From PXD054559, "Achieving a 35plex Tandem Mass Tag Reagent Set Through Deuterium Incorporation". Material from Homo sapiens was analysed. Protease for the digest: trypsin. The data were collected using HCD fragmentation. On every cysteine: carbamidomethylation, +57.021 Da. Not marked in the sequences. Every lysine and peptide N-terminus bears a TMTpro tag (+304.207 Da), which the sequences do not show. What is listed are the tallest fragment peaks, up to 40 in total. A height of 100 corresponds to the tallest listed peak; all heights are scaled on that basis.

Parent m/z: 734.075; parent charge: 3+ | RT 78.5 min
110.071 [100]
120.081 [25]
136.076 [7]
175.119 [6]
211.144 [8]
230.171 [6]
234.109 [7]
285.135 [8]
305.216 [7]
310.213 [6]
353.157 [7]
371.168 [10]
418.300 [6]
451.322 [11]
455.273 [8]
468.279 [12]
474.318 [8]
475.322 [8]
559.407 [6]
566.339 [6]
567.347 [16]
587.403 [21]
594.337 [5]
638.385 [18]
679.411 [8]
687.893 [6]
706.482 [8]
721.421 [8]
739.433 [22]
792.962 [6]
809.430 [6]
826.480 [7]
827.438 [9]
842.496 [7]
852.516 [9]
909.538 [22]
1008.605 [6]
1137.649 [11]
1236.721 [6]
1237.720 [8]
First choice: YVATLGVEVHPLVFHTN
ID confidence: very strong
Modifications: only the fixed ones
Theoretical neutral mass: 2199.2013 Da
Share of listed intensity explained: 73%
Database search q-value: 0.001
Protein's organism: Homo sapiens
Termini: one end was not made by the enzyme
What each peak is:
110.071 [100] "immonium H"
120.081 [25] "immonium F"
136.076 [7] "immonium Y"
175.119 [6] "?"
211.144 [8] "internal PL"
230.171 [6] "?"
234.109 [7] "y2"
285.135 [8] "internal FH"
305.216 [7] "cleaved tag"
310.213 [6] "internal PLV"
353.157 [7] "y3-H2O"
371.168 [10] "y3"
418.300 [6] "?"
451.322 [11] "?"
455.273 [8] "?"
468.279 [12] "b1"
474.318 [8] "?"
475.322 [8] "?"
559.407 [6] "?"
566.339 [6] "?"
567.347 [16] "b2"
587.403 [21] "?"
594.337 [5] "internal PLVFH"
638.385 [18] "b3"
679.411 [8] "?"
687.893 [6] "?"
706.482 [8] "?"
721.421 [8] "b4-H2O"
739.433 [22] "b4"
792.962 [6] "?"
809.430 [6] "y7-H2O"
826.480 [7] "?"
827.438 [9] "y7"
842.496 [7] "?"
852.516 [9] "b5"
909.538 [22] "b6"
1008.605 [6] "b7"
1137.649 [11] "b8"
1236.721 [6] "b9"
1237.720 [8] "b9 13C"